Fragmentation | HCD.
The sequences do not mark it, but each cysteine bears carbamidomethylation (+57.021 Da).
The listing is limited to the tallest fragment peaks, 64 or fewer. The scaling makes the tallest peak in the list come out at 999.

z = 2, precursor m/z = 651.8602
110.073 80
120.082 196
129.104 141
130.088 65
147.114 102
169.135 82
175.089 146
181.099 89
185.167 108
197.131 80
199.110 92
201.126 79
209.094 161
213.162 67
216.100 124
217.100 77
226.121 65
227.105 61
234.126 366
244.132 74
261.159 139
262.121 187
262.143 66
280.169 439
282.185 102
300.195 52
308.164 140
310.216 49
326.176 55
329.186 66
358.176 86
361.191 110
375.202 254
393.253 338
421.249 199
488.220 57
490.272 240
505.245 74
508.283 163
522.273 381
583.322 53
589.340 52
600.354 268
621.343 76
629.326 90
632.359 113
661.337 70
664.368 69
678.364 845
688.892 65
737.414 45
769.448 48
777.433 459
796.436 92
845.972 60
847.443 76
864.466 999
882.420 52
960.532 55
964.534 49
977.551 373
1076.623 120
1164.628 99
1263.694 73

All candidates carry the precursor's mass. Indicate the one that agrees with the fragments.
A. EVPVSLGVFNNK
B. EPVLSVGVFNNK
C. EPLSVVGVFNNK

B (EPVLSVGVFNNK). In terms of matched b and y ions, the counts are 8 for A, 12 for B and 9 for C.

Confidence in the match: secure, 99%
Peak labels: {"y_1+ +K": 147.114, "y_2+ +N": 261.159, "y_3+ +N": 375.202, "y_4+ +F": 522.273, "y_5+ +V": 621.343, "y_6+ +G": 678.364, "y_7+ +V": 777.433, "y_8+ +S": 864.466, "y_9+ +L": 977.551, "y_10+ +V": 1076.623, "b_2+ +EP": 227.105, "b_3+ +V": 326.176, "y_1-H2O+": 129.104, "y_1-NH3+": 130.088, "y_2-NH3+": 244.132, "y_3-NH3+": 358.176, "y_4-NH3+": 505.245, "y_6-NH3+": 661.337, "y_8-NH3+": 847.443, "y_9-NH3+": 960.532, "b_2-H2O+": 209.094, "b_3-H2O+": 308.164, "b_4-H2O+": 421.249, "b_5-H2O+": 508.283, "b_7-H2O+": 664.368, "a_2+": 199.110, "int. PV-CO": 169.135, "int. VL-CO": 185.167, "int. PV": 197.131, "int. LS": 201.126, "int. VL": 213.162, "int. FN-CO": 234.126, "int. FN": 262.121, "int. VLS-H2O": 282.185, "int. VLS": 300.195, "int. PVL": 310.216, "int. VFN": 361.191, "imm(F)": 120.082}